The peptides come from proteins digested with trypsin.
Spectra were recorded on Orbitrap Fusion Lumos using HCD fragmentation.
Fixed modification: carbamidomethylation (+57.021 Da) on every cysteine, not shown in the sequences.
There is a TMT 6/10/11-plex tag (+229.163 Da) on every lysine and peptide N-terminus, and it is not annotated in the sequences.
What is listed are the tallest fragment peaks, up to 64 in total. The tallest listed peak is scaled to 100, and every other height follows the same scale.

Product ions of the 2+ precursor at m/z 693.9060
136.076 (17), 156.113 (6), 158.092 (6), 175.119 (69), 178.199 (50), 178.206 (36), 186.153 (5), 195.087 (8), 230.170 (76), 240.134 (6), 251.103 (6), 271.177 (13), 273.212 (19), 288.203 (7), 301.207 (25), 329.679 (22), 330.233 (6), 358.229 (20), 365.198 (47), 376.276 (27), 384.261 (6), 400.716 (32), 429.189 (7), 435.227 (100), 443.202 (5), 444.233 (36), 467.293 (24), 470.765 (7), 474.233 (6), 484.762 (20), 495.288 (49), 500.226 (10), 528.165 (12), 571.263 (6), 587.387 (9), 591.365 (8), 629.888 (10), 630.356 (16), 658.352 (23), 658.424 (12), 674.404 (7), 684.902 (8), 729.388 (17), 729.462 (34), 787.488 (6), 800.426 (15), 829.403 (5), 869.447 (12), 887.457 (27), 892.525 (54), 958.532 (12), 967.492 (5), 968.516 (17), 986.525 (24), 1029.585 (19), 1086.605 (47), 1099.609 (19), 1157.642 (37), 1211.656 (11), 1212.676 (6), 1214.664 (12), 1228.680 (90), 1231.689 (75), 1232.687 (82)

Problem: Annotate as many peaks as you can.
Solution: 435.23 (b7-H2O²⁺), 230.17 (tag ion), 175.12 (y1), 892.53 (y8), 495.29 (b3), 1086.61 (y10), 365.20 (b5²⁺), 444.23 (b7²⁺), 729.46 (y7), 400.72 (b6²⁺), 887.46 (b7), 301.21 (b1), 986.53 (b8), 467.29 (a3), 658.35 (b4), 358.23 (b2), 484.76 (b8-H2O²⁺), 1029.59 (y9), 1099.61 (b9), 273.21 (a1), 729.39 (b5), 968.52 (b8-H2O), 136.08 (Y immonium), 630.36 (a4), 800.43 (b6), 271.18 (y2-NH3), 869.45 (b7-H2O), 658.42 (y6), 958.53 (a8), 587.39 (y5), 195.09 (GH internal), 684.90 (parent-H2O²⁺), 288.20 (y2), 429.19 (GHYA internal), 158.09 (y1-NH3), 384.26 (y3-NH3), 330.23 (a2), 443.20 (HYAA internal)

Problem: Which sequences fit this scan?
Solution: AGHYAASVIIR (prob. 0.99)